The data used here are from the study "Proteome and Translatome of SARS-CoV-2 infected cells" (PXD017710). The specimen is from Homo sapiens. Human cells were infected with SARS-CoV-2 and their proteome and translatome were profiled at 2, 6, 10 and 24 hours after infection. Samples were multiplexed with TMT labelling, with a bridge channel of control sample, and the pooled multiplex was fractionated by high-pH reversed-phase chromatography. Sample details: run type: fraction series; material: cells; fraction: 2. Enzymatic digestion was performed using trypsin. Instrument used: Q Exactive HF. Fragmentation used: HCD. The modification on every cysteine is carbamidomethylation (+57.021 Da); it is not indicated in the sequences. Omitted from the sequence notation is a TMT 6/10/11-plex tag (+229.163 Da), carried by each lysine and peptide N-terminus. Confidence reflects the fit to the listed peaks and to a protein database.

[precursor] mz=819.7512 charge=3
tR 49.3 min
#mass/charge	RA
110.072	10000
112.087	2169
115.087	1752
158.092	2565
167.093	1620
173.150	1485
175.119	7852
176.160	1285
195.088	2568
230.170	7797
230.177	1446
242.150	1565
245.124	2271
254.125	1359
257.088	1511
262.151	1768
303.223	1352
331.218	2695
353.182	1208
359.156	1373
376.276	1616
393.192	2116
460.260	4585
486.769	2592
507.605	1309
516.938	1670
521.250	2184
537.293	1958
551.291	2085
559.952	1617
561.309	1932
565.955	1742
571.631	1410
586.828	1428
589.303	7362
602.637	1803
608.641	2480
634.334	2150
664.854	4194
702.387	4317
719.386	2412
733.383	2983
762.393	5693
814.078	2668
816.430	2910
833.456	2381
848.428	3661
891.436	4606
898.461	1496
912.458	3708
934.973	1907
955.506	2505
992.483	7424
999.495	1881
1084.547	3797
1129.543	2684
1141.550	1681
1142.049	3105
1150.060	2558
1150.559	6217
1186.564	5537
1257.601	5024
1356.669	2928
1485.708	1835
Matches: {"TEELNREVAGHTEQLQMSR": "99%"}
Formula: C98[13C]4H170N31[15N]O36S
Precursor error: +1.5 ppm
Bond coverage: 18 of 18
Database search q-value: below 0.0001
Organism: Homo sapiens
Ion assignments:
175.119,y1
262.151,y2
393.192,y3
521.250,y4
634.334,y5
762.393,y6
891.436,y7
992.483,y8
1129.543,y9
1186.564,y10
1257.601,y11
1356.669,y12
1485.708,y13
934.973,y16 2+
999.495,y17 2+
331.218,b1
460.260,b2
589.303,b3
702.387,b4
816.430,b5
486.769,b6 2+
551.291,b7 2+
664.854,b10 2+
733.383,b11 2+
848.428,b13 2+
912.458,b14 2+
158.092,y1-NH3
245.124,y2-NH3
955.506,b6-NH3
1084.547,b7-NH3
303.223,a1
561.309,a3
814.078,precursor-NH3 3+
167.093,int(GH-CO)
195.088,int(GH)
242.150,int(QL)
359.156,int(TEQ)
110.072,imm(H)
112.087,imm(R-NH3)
230.170,cleaved tag